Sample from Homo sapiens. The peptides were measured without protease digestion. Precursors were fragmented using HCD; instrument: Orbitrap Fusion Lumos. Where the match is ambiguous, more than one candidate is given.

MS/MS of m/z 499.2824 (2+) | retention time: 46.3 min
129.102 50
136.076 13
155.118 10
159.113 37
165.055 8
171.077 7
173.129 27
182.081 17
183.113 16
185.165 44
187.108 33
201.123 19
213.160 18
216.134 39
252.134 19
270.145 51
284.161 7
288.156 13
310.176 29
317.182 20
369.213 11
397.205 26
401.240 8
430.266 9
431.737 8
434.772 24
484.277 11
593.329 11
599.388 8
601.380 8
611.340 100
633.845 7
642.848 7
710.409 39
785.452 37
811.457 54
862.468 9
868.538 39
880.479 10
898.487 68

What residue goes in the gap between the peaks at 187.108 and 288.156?
Gap of 101.048 observed, consistent with residue mass 101.048 for threonine (T).

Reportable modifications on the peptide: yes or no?
No modifications to list.

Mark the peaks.
182.081 = y1 +Y, 310.176 = y2 +K, 397.205 = y3 +S, 611.340 = y5 +LT, 710.409 = y6 +V, 811.457 = y7 +T, 898.487 = y8 +S, 187.108 = b2 +VS, 288.156 = b3 +T, 593.329 = y5-18, 880.479 = y8-18, 270.145 = b3-18, 369.213 = b4-18, 159.113 = a2, 173.129 = int TV-28, 183.113 = int TV-18, 185.165 = int VL-28, 201.123 = int TV, 213.160 = int VL, 216.134 = int SK, 317.182 = int TSK, 401.240 = int STVL, 430.266 = int LTSK, 136.076 = immonium Y

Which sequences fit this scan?
1. VSTVLTSKY (prob. 99%)

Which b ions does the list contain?
b2 and b3.

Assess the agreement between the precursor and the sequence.
m/z calculated: 499.2819. Resulting error: +1.1 ppm.